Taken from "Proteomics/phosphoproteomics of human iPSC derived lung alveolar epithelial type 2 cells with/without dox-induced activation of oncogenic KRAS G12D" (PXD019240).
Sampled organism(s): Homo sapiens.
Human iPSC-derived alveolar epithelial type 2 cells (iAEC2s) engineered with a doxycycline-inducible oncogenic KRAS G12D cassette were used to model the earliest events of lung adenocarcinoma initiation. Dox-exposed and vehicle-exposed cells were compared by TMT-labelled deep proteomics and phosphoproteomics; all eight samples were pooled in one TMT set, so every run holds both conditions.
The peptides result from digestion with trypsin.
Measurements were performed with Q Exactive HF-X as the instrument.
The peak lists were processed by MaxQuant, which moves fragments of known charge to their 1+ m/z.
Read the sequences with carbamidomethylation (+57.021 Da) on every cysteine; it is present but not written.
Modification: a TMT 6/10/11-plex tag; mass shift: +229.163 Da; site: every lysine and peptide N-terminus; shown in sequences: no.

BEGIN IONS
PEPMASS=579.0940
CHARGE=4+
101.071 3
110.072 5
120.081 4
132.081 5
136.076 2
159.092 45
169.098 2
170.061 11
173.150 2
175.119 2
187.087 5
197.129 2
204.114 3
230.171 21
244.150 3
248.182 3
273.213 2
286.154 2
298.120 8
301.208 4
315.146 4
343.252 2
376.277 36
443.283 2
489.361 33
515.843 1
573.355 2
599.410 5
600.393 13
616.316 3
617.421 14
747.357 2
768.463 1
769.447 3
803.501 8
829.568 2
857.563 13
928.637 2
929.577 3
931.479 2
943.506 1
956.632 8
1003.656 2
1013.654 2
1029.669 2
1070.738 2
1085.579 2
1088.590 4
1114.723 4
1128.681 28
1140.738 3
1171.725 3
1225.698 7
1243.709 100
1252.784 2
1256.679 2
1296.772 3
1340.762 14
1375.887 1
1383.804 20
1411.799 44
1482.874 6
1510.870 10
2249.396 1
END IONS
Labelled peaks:
101.071 imm. Q
159.092 imm. W
169.098 PA internal
230.171 cleaved tag
273.213 a1
286.154 VW internal
301.208 b1
315.146 WQ internal
376.277 y1
443.283 b3
489.361 y2
599.410 y3-H2O
600.393 y3-NH3
617.421 y3
803.501 y4
829.568 a5
857.563 b5
928.637 a6
956.632 b6
1013.654 b7
1128.681 b8
1225.698 b9-H2O
1243.709 b9
1340.762 b10
1383.804 a11
1411.799 b11
1482.874 a12
1510.870 b12
Ranking:
1. AAAGKVGDDPAVWQLK (99%)
Elemental formula: C97[13C]12H176N23[15N]3O28
Theoretical neutral mass: 2312.3461 Da
Mass error: +0.3 ppm
Explained intensity: 81%
Bonds covered: 13 of 15
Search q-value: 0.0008
Protein: Talin-1 (TLN1, Q9Y490)
Residues: 2100-2115
Neutral mass: 2312.347 Da
Order not fixed by the main ion series: G4-K5